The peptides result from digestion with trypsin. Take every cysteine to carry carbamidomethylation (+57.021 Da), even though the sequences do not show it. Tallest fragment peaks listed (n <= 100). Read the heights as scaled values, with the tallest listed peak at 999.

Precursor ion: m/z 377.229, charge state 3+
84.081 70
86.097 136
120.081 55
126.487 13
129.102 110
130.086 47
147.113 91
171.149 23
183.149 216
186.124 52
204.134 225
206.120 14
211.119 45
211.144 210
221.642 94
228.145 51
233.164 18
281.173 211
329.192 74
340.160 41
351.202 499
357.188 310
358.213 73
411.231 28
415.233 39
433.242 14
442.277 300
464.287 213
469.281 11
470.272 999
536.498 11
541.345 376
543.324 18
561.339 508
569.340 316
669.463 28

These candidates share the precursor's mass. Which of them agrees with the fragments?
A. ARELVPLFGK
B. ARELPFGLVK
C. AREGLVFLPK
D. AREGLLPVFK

Option A: ARELVPLFGK.

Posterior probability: 0.99
Fragment matches: 84.081 -> immonium K-NH3, 86.097 -> immonium L/I, 120.081 -> immonium F, 129.102 -> y1-H2O, 130.086 -> y1-NH3, 147.113 -> y1, 183.149 -> int(PL-CO), 186.124 -> y2-H2O, 204.134 -> y2, 211.119 -> b2-NH3, 211.144 -> int(PL), 228.145 -> b2, 281.173 -> y5^2, 329.192 -> a3, 340.160 -> b3-NH3, 351.202 -> y3, 357.188 -> b3, 358.213 -> int(PLF), 415.233 -> int(PLFG), 442.277 -> a4, 464.287 -> y4, 470.272 -> b4, 541.345 -> a5, 561.339 -> y5, 569.340 -> b5